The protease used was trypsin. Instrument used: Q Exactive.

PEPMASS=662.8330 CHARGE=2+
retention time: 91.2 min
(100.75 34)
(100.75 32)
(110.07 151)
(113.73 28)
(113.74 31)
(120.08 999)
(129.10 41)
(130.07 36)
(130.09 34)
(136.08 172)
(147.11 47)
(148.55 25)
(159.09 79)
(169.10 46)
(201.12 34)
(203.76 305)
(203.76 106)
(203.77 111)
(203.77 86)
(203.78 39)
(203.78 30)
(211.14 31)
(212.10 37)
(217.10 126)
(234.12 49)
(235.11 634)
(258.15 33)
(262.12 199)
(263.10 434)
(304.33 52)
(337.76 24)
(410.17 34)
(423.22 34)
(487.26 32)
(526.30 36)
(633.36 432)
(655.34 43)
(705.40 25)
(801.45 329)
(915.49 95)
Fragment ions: 120.08 -> imm. F, 129.10 -> y_1-H2O, 130.09 -> y_1-NH3, 147.11 -> y_1, 169.10 -> int PA, 211.14 -> int PL, 212.10 -> int NP, 234.12 -> int FN-CO, 235.11 -> a_2, 258.15 -> y_2-H2O, 262.12 -> int FN, 263.10 -> b_2, 410.17 -> b_3, 423.22 -> y_3, 487.26 -> int PLFE, 526.30 -> int PAPLF, 633.36 -> y_5, 655.34 -> int PAPLFE, 801.45 -> y_7, 915.49 -> y_8
Rank 1: DFFNPAPLFEK
Match confidence: 0.99
Close rivals: none in contention
Elemental formula: C65H89N13O17; Stretches of unproven order: D1-F2, P5-A6, P7-L8, F9-E10